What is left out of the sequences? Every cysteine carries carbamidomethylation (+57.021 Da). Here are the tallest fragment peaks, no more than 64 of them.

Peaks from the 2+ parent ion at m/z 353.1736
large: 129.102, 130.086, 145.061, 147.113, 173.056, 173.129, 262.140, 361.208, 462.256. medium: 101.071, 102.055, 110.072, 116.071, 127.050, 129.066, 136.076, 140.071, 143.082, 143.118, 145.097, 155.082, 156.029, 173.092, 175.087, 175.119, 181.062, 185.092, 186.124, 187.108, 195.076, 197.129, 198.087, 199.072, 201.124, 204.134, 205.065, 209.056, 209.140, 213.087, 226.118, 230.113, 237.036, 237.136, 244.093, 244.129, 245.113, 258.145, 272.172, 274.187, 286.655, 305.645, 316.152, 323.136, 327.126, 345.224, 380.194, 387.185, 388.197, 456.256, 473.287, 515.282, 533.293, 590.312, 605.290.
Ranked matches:
1. DGATVDK	99%
Chemical formula: C28H48N8O13
Bond coverage: 6 of 6
Measured neutral mass: 704.333 Da
Order not fixed by the main ion series: none
Assigned peaks:
internal GA-28 101.071
internal GA 129.066
y1-18 129.102
y1-17 130.086
a2 145.061
internal AT-28 145.097
y1 147.113
internal AT-18 155.082
b2 173.056
internal AT 173.092
internal TV-28 173.129
internal TV 201.124
internal GAT 230.113
b3 244.093
y2-18 244.129
y2-17 245.113
y5-18^2 258.145
y2 262.140
y6-18^2 286.655
internal TVD 316.152
b4-18 327.126
y3 361.208
internal ATVD 387.185
y4 462.256
y5-18 515.282
y5 533.293
y6 590.312

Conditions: Cleaved with trypsin. The measurements were made on Q Exactive.